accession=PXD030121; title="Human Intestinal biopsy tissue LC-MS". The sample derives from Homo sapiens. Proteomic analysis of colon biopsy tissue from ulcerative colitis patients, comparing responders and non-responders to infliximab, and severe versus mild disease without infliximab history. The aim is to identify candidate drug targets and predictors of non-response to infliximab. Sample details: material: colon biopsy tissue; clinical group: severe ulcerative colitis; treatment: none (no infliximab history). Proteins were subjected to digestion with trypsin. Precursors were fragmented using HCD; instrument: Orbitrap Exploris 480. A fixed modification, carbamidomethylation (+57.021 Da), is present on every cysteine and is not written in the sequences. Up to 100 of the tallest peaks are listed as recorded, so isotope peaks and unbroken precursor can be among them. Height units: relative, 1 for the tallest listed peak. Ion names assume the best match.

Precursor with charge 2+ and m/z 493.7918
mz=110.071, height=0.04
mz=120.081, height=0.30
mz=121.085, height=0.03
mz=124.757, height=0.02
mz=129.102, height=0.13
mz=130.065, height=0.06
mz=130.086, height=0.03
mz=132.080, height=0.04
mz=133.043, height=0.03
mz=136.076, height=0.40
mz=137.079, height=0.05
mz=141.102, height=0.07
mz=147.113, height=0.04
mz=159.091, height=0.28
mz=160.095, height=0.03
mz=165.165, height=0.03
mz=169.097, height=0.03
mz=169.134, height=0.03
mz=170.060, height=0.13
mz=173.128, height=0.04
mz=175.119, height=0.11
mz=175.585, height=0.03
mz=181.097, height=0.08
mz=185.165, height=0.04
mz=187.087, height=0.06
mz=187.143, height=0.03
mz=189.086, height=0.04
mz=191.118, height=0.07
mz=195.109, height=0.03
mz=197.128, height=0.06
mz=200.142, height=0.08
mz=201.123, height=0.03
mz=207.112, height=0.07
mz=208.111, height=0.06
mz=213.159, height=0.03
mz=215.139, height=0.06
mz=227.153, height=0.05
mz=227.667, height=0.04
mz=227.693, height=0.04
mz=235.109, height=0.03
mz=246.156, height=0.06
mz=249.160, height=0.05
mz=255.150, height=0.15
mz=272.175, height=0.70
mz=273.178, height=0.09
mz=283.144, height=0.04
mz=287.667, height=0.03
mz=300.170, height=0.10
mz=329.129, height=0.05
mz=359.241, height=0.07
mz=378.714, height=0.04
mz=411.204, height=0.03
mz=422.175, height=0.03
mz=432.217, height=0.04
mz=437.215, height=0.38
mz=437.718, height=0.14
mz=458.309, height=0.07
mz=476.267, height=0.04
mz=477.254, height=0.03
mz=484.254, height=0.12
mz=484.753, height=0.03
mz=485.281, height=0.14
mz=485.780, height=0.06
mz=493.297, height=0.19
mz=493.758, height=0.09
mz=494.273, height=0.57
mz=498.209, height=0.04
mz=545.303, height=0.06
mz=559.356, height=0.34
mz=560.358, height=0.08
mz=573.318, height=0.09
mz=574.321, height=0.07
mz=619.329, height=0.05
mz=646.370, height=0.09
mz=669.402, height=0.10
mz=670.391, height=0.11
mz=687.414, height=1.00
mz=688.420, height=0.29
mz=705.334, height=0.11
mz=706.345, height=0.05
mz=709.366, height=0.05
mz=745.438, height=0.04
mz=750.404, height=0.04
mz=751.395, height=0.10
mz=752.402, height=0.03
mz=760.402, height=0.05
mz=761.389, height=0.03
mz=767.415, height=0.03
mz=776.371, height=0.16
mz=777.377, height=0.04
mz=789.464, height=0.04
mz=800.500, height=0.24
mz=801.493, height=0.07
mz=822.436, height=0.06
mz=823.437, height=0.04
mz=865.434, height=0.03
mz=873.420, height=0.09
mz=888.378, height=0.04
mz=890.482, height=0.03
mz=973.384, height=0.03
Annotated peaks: 175.119 y1 | 246.156 y2 | 359.241 y3 | 458.309 y4 | 559.356 y5 | 687.414 y6 | 800.500 y7 | 300.170 b2 | 669.402 y6-H2O | 670.391 y6-NH3 | 411.204 b3-NH3 | 272.175 a2 | 485.281 precursor-NH3 2+ | 173.128 internal TV-CO | 185.165 internal VL-CO | 201.123 internal TV | 213.159 internal VL | 159.091 W immonium | 160.095 W immonium isotope | 273.178 a2 isotope | 485.780 precursor-NH3 2+ isotope | 560.358 y5 isotope | 688.420 y6 isotope
Interpretation: WIQTVLAR (0.99)
Formula: C46H75N13O11 | Error: -1.9 ppm | Explained intensity: 41% | Taxon: Homo sapiens | Order taken from the database: none